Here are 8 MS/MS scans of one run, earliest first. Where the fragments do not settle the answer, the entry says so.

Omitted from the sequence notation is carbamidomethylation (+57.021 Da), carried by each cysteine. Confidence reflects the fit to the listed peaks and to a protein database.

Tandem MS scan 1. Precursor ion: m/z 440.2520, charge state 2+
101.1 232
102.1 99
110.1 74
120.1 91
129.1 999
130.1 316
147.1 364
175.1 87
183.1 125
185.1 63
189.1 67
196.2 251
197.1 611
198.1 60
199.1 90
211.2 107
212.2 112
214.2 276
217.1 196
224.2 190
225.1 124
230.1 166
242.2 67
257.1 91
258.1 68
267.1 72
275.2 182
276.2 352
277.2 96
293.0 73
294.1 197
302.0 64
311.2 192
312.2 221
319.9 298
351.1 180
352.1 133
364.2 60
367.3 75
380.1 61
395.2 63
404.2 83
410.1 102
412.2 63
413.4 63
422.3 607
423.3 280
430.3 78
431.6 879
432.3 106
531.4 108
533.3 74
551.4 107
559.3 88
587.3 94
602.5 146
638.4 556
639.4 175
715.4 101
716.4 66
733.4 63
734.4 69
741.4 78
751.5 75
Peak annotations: a(1) at 101.1, immonium F at 120.1, y(1)-H2O at 129.1, y(1) at 147.1, a(2) at 214.2, b(2)-H2O at 224.2, b(2) at 242.2, y(2)-H2O at 257.1, y(2) at 275.2, y(4)(2+) at 276.2, b(3)-H2O at 311.2, b(3)-NH3 at 312.2, y(5)(2+) at 319.9, y(3)-H2O at 404.2, y(3) at 422.3, a(4) at 430.3, parent-H2O(2+) at 431.6, y(4)-H2O at 533.3, y(4) at 551.4, b(5)-H2O at 587.3, y(5) at 638.4, y(5)+i at 639.4, b(6)-H2O at 715.4, y(6)-NH3 at 734.4, y(6) at 751.5
Match: QLSEFKK
Chance of being right: 95%
Mass error: +3.7 ppm
Residues the ladder does not order: none

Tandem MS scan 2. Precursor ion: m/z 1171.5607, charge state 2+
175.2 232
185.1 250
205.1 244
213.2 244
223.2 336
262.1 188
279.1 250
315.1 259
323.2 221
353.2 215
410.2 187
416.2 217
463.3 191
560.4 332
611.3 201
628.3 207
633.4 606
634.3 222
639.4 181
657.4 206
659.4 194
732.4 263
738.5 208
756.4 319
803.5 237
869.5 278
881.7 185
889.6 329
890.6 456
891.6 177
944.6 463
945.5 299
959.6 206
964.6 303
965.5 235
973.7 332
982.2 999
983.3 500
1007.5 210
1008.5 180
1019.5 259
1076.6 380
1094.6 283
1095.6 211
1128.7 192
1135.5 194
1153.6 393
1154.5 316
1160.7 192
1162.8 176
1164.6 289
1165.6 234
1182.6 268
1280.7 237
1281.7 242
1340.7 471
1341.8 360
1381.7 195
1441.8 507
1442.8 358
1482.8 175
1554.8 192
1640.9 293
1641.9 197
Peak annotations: -
Match: no confident match

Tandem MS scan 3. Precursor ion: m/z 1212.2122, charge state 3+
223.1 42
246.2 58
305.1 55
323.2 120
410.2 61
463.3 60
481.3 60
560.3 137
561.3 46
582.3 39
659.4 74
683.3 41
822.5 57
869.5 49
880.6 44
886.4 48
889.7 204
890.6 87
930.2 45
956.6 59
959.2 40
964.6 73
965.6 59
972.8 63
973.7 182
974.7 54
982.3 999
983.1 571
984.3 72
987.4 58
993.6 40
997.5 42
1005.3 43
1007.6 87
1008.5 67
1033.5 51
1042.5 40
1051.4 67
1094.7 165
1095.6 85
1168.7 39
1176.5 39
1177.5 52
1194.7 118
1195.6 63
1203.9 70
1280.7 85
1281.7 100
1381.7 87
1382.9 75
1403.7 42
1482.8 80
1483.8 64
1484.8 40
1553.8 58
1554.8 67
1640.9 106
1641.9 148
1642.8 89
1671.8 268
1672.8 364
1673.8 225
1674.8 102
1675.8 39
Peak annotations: -
Match: unknown

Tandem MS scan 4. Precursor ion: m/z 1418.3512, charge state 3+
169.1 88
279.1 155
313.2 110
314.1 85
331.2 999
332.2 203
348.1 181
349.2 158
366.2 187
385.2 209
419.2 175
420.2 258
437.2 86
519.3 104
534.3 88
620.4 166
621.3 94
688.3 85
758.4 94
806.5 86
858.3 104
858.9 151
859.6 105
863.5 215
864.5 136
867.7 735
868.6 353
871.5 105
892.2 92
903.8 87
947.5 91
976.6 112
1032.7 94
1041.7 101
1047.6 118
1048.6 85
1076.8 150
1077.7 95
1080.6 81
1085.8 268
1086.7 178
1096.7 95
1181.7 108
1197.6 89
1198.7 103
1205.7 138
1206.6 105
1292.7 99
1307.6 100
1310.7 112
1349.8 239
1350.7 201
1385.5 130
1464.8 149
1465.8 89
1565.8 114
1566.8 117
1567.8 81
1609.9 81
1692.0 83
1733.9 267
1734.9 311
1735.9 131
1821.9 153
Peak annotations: -
Match: none found

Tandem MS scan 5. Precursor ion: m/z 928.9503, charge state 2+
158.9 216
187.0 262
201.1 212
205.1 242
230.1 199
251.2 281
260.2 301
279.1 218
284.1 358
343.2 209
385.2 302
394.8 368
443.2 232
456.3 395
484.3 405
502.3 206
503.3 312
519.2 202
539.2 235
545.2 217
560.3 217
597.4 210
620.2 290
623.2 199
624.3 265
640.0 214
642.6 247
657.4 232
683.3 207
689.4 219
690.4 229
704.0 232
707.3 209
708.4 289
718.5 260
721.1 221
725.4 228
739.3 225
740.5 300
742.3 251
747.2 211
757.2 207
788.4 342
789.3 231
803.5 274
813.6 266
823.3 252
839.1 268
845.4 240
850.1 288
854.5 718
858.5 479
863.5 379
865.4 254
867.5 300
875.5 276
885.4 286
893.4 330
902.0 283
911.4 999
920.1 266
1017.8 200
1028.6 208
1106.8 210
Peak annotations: -
Match: no peptide assigned

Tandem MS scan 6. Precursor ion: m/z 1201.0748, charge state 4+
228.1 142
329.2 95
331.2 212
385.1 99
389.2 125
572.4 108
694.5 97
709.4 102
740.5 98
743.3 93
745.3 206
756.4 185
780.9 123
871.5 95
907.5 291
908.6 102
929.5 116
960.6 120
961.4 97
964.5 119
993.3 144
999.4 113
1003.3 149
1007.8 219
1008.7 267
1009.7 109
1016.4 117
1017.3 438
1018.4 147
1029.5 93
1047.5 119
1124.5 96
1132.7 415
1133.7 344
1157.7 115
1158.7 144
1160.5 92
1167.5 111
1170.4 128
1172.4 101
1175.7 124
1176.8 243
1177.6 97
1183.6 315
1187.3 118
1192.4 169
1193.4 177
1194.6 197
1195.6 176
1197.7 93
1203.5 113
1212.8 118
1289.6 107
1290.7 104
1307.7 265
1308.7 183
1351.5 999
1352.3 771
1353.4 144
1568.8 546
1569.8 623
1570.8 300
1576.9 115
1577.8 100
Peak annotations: -
Match: no peptide assigned

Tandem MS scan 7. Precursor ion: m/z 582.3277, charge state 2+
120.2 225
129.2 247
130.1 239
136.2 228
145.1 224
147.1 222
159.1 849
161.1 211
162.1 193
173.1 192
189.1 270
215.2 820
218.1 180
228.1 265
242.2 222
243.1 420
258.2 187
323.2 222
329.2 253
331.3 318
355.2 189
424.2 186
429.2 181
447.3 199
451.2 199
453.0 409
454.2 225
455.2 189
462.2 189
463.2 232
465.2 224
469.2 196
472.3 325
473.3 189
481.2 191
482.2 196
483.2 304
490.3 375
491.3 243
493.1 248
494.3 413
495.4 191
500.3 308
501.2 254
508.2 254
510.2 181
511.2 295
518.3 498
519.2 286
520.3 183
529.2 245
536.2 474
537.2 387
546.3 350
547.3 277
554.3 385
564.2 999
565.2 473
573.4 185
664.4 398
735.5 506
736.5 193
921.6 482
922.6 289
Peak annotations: y(1)-H2O at 129.2, immonium Y at 136.2, y(1) at 147.1, immonium W at 159.1, a(2) at 215.2, y(2) at 218.1, b(2) at 243.1, y(3) at 331.3, b(3) at 429.2, a(4) at 472.3, b(4)-H2O at 482.2, y(4) at 494.3, b(4) at 500.3, parent-H2O(2+) at 573.4, y(6) at 664.4, y(7) at 735.5, y(7)+i at 736.5, y(8) at 921.6, y(8)+i at 922.6
Match: LEWAAVYIAK
Chance of being right: 98%
Mass error: +1.9 ppm
Residues the ladder does not order: L1-E2, A5-V6

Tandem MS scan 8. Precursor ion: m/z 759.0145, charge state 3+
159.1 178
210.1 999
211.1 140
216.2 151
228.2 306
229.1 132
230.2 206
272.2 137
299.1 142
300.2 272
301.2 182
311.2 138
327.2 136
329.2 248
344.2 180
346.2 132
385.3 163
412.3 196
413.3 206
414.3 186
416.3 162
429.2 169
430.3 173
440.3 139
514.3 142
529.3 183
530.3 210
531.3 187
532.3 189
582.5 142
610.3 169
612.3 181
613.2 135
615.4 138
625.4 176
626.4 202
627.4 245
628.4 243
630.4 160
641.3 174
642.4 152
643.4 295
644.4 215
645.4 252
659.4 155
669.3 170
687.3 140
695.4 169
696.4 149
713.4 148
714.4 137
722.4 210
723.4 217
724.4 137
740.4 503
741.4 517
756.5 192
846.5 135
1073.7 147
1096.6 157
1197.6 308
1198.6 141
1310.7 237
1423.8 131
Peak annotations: -
Match: no confident match

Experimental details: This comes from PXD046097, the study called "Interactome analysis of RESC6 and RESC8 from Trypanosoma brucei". The material is from Trypanosoma brucei. The study asks how the organizer protein RESC14 shapes protein interactions within the RNA editing substrate binding complex in Trypanosoma brucei mitochondria. RESC6 and RESC8 were TurboID-tagged in a RESC14 RNAi background, biotinylated mitochondrial proteins were pulled down with streptavidin, and the parental 29-13 cells served as the negative control. Biotin labelling (100 µM, 20 min), mitochondrial isolation, streptavidin bead pulldown, SDS-aided on-bead precipitation and trypsin digestion; nano-LC on a 65 cm CSH C18 column, Orbitrap Fusion Lumos, DDA with HCD and ion trap MS2. Sample conditions: strain: procyclic form 29-13; material: mitochondrial extract; extract: streptavidin pulldown of biotinylated proteins; genotype: parental (no TurboID). Peptides were generated by digestion with trypsin. Tandem mass spectra were obtained on Orbitrap Fusion Lumos by means of HCD fragmentation. Fragments were measured at unit resolution, so match them within 0.5 m/z.